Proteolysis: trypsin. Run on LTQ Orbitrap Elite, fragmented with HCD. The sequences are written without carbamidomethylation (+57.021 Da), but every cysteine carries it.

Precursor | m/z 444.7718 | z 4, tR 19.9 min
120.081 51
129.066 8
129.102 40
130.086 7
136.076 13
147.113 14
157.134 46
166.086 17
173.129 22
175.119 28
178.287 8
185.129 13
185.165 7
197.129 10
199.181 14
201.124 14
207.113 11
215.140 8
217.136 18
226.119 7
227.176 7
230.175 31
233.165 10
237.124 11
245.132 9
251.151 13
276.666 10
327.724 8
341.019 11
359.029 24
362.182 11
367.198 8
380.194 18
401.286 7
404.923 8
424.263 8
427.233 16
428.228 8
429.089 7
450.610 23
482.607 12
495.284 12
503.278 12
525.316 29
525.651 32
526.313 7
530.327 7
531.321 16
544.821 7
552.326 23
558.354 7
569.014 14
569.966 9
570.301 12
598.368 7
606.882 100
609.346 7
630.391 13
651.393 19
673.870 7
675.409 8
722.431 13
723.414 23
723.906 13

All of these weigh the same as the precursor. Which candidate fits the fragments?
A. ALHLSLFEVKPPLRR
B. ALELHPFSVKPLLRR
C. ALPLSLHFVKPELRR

B - ALELHPFSVKPLLRR. Matches (b and y ions) = 4 for A, 10 for B and 4 for C.

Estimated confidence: near certain
Ion assignments: 120.081 -> imm(F), 157.134 -> a2, 175.119 -> y1, 185.129 -> b2, 327.724 -> y5^2, 362.182 -> internal ELH-H2O, 380.194 -> internal ELH, 404.923 -> y10^3, 450.610 -> y11^3, 531.321 -> y13^3, 558.354 -> y9^2, 569.014 -> y14^3, 598.368 -> y10-NH3^2, 606.882 -> y10^2, 675.409 -> y11^2